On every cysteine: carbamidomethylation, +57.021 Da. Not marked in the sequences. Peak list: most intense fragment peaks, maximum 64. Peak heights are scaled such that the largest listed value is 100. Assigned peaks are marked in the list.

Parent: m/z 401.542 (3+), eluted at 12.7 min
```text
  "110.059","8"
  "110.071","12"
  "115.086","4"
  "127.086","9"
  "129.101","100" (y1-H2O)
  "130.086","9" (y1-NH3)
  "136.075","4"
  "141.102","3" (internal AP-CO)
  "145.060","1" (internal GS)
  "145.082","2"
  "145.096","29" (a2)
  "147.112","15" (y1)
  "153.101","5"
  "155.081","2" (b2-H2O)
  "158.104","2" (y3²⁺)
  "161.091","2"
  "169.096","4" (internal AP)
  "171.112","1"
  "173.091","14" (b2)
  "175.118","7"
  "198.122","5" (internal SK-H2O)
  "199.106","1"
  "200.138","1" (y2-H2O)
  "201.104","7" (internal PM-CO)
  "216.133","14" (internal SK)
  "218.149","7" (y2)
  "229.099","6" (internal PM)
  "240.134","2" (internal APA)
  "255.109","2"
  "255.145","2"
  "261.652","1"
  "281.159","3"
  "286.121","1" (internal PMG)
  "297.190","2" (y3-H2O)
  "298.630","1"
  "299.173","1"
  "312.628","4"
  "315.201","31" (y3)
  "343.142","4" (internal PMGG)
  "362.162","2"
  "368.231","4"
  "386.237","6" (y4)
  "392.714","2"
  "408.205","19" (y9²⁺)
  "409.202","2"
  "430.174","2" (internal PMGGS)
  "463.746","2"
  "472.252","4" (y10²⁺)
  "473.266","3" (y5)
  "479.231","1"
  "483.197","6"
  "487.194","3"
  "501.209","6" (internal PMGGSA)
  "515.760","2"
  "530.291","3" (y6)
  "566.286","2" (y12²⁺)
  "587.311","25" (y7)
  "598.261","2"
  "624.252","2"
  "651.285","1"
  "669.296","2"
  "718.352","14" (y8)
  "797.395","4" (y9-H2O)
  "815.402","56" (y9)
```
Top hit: ATSKPMGGSAPAK 0.99
Modified residues: none
Formula: C50H87N15O17S
Calculated monoisotopic mass: 1201.6125 Da
Bond coverage: 12 of 12
Protein: Cytoskeleton-associated protein 5 (CKAP5, Q14008)
Residues: 1090-1102
Order not shown by the fragments: none

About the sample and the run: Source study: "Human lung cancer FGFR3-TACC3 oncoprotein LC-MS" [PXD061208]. Sample: Homo sapiens. Sample conditions: strain: A549; material: cell lysate immunoprecipitate; extract: anti-FLAG immunoprecipitation. Digestion: trypsin. Acquisition details: instrument Orbitrap Exploris 480, fragmentation HCD.